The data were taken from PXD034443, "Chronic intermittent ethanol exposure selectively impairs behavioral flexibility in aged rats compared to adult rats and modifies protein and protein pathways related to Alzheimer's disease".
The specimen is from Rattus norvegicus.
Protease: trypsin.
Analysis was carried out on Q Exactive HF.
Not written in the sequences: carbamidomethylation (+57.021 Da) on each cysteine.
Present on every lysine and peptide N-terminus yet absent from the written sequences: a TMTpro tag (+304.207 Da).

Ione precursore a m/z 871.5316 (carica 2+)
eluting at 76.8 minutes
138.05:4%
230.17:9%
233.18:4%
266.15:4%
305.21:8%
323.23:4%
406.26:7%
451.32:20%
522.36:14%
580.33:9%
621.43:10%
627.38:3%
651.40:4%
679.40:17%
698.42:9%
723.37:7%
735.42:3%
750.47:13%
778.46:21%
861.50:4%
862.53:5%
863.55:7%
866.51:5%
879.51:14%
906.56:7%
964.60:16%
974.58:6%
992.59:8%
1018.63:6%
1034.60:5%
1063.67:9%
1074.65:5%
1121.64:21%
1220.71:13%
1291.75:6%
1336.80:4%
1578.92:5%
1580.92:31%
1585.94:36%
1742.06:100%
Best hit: TSSVVTLEVAK
Estimated confidence: 99%
Modified residues: only the fixed ones; Monoisotopic mass: 1741.0482 Da; Precursor mass error: +0.2 ppm; Intensity explained: 70%; Backbone bonds with an ion: 9 of 10; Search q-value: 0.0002; Precursor neutral mass: 1741.049 Da; Order taken from the database: none
Interpreted peaks: cleaved tag at 305.21, b1 at 406.26, y1 at 451.32, y2 at 522.36, b3 at 580.33, y3 at 621.43, a4 at 651.40, b4 at 679.40, y4 at 750.47, b5 at 778.46, b6-H2O at 861.50, precursor-H2O++ at 862.53, y5 at 863.55, b6 at 879.51, y6 at 964.60, b7-H2O at 974.58, b7 at 992.59, y7 at 1063.67, b8 at 1121.64, b9 at 1220.71, b10 at 1291.75, y10 at 1336.80, precursor at 1742.06